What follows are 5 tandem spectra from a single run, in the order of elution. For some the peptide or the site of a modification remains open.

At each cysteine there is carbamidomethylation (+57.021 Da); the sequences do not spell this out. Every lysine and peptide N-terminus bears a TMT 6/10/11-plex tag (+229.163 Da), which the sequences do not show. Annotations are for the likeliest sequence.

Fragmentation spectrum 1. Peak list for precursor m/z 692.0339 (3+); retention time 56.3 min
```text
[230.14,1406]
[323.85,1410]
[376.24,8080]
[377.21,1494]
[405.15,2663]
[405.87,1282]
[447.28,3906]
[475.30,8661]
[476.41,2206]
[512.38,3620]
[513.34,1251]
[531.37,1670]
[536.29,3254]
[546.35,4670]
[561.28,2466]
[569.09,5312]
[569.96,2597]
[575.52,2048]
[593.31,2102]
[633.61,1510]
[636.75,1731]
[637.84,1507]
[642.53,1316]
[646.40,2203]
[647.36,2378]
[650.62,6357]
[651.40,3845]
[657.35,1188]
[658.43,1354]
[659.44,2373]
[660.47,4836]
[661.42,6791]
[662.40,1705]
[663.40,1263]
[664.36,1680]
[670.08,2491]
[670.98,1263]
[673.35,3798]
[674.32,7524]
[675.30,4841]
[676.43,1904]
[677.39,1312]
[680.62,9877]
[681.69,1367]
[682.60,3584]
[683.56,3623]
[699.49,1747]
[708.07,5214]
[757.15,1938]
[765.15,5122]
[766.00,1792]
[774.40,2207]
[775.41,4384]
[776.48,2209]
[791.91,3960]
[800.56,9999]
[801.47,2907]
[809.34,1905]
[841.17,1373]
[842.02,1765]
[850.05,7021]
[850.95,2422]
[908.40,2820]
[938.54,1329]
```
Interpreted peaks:
| m/z | ion |
|---|---|
| 376.24 | y1 |
| 475.30 | y2 |
| 546.35 | y3 |
| 660.47 | y4 |
| 774.40 | y5 |
| 633.61 | y9++ |
| 646.40 | b4 |
| 323.85 | b4++ |
| 809.34 | b5 |
| 405.15 | b5++ |
| 908.40 | b6 |
| 512.38 | b7++ |
| 569.09 | b8++ |
| 650.62 | b9++ |
| 708.07 | b10++ |
| 765.15 | b11++ |
| 800.56 | b12++ |
| 850.05 | b13++ |
| 377.21 | y1 13C |
| 476.41 | y2 13C |
Match: HHAAYVN[Deamidated]NYNNAVK [0.55]; alternatively HHAAYVNNYN[Deamidated]NAVK [0.30]; alternatively HHAAYVNNYNN[Deamidated]AVK [0.05]; alternatively HHAAYVNN[Deamidated]YNNAVK [0.05]
Observed mass: 2073.080 Da

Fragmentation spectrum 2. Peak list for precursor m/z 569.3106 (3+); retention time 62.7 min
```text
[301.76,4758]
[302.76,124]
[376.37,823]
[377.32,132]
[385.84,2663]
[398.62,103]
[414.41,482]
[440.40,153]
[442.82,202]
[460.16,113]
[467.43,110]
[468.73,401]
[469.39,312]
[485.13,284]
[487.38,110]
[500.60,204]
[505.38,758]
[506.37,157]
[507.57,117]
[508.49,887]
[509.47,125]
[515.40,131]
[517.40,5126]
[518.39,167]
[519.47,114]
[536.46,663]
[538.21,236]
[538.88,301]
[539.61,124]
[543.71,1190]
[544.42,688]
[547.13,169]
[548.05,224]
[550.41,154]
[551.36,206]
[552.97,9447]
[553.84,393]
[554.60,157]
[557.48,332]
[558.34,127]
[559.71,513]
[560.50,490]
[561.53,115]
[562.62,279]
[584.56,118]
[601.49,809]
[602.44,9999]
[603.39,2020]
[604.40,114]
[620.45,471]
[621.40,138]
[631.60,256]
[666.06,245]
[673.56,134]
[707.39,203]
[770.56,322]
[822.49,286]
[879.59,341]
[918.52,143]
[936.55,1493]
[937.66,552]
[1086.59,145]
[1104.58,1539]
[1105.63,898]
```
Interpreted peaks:
| m/z | ion |
|---|---|
| 376.37 | y1 |
| 505.38 | y2 |
| 602.44 | y3 |
| 301.76 | y3++ |
| 770.56 | y5 |
| 385.84 | y5++ |
| 414.41 | y6++ |
| 442.82 | y7++ |
| 500.60 | y8++ |
| 620.45 | b3 |
| 707.39 | b4 |
| 822.49 | b5 |
| 879.59 | b6 |
| 936.55 | b7 |
| 468.73 | b7++ |
| 517.40 | b8++ |
| 1104.58 | b9 |
| 552.97 | b9++ |
| 601.49 | b10++ |
| 666.06 | b11++ |
| 508.49 | b8-H2O++ |
| 543.71 | y9++ or b9-H2O++ |
| 377.32 | y1 13C |
| 506.37 | y2 13C |
| 621.40 | b3 13C |
| 937.66 | b7 13C |
| 1105.63 | b9 13C |
Match: YNISN[Deamidated]GGPAPEK [0.98]
Modified residues: deamidation on N5 | Share of listed intensity explained: 82% | Observed mass: 1704.910 Da | Residues whose order the peaks leave open: Y1-I3

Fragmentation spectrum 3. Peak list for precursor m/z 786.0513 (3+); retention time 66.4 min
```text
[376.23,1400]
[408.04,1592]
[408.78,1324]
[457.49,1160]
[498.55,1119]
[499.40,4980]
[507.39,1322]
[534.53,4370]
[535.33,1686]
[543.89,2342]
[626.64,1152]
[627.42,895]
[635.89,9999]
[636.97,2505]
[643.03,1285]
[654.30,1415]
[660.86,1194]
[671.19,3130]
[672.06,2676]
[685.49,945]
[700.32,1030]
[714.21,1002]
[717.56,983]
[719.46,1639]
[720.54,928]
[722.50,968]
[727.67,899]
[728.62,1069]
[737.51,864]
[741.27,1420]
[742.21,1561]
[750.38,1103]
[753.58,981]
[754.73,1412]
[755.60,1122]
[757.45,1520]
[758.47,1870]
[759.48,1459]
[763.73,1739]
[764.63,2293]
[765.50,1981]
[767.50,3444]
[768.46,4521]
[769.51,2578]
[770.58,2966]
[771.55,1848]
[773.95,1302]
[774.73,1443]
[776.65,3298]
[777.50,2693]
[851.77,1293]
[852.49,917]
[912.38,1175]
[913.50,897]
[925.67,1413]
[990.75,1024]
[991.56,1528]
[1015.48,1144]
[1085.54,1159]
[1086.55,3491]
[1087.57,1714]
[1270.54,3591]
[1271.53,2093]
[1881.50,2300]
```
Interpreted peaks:
| m/z | ion |
|---|---|
| 376.23 | y1 |
| 507.39 | y2 |
| 654.30 | y3 |
| 912.38 | y5 |
| 1270.54 | y8 |
| 635.89 | y8++ |
| 671.19 | y9++ |
| 700.32 | b4 |
| 1015.48 | b7 |
| 1086.55 | b8 |
| 543.89 | b8++ |
| 643.03 | b10++ |
| 851.77 | b13++ |
| 925.67 | b14++ |
| 990.75 | b15++ |
| 1087.57 | b8 13C |
| 1271.53 | y8 13C |
Match: GHYLN[Deamidated]VTAPTCEEM[Oxidation]MK [0.85]
Modified residues: deamidation on N5 and oxidation on M14 | Share of listed intensity explained: 32% | Observed mass: 2355.132 Da | Residues whose order the peaks leave open: G1-L4, N5-T7, P9-T10

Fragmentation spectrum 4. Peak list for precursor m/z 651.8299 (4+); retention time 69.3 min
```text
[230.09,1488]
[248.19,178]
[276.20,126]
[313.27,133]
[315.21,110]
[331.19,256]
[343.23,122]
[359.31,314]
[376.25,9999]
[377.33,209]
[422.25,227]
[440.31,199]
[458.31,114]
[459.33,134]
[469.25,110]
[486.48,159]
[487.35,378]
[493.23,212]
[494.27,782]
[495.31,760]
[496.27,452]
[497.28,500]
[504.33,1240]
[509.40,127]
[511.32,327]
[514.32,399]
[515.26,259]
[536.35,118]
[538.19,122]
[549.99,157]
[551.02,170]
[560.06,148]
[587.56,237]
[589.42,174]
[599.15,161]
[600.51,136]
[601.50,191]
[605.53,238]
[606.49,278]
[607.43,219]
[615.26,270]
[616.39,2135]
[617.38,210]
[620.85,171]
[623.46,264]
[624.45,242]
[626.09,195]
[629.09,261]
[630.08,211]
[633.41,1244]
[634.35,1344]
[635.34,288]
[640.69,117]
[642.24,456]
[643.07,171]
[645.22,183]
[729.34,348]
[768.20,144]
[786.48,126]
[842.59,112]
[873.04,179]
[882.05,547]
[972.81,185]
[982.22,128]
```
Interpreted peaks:
| m/z | ion |
|---|---|
| 511.32 | y5 |
| 642.24 | y6 |
| 493.23 | y5-H2O |
| 494.27 | y5-NH3 |
| 643.07 | y6 13C |
Match: IPCEINDNPHLAGTLSMAHAGR picked at isotope +1 [0.25]; alternatively IPCEINDN[Deamidated]PHLAGTLSMAHAGR [0.15]; alternatively IPCEIN[Deamidated]DNPHLAGTLSMAHAGR [0.10]
Observed mass: 2603.290 Da (M+1 peak)

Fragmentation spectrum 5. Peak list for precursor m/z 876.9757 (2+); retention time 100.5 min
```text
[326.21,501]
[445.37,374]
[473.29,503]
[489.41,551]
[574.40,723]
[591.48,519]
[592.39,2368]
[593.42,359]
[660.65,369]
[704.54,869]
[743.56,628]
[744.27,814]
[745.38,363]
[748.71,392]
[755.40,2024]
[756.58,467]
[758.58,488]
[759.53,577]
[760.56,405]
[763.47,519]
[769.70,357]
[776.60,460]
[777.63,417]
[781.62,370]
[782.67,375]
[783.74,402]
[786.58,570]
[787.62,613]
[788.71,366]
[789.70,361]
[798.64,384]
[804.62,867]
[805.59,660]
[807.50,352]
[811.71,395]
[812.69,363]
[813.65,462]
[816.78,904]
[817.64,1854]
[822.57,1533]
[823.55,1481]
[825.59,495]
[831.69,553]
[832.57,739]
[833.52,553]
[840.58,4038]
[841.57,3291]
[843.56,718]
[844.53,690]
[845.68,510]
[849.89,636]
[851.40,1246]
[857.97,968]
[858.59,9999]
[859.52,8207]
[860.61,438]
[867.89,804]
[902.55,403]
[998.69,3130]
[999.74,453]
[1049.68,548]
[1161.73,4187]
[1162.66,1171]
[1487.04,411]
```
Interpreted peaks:
| m/z | ion |
|---|---|
| 592.39 | y5 |
| 755.40 | y6 |
| 902.55 | y7 |
| 1049.68 | y8 |
| 1162.66 | y9 |
| 591.48 | b3 |
| 704.54 | b4 |
| 851.40 | b5 |
| 998.69 | b6 |
| 1161.73 | b7 |
| 867.89 | precursor-H2O++ |
| 593.42 | y5 13C |
| 756.58 | y6 13C |
| 999.74 | b6 13C |
Match: YVVLFFYPLDFT [0.99]
Modified residues: only the fixed ones | Share of listed intensity explained: 26% | Observed mass: 1751.937 Da | Residues whose order the peaks leave open: Y1-V3, P8-T12

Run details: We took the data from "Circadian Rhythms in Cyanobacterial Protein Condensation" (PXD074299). Species of origin: Synechococcus elongatus PCC 7942 = FACHB-805. Experimental condition: strain: PCC 7942; time: dawn; extract: insoluble pellet fraction. The protease here was trypsin. Measured on Orbitrap Fusion Lumos (CID). Low-resolution MS/MS; allow 0.5 m/z on fragment masses.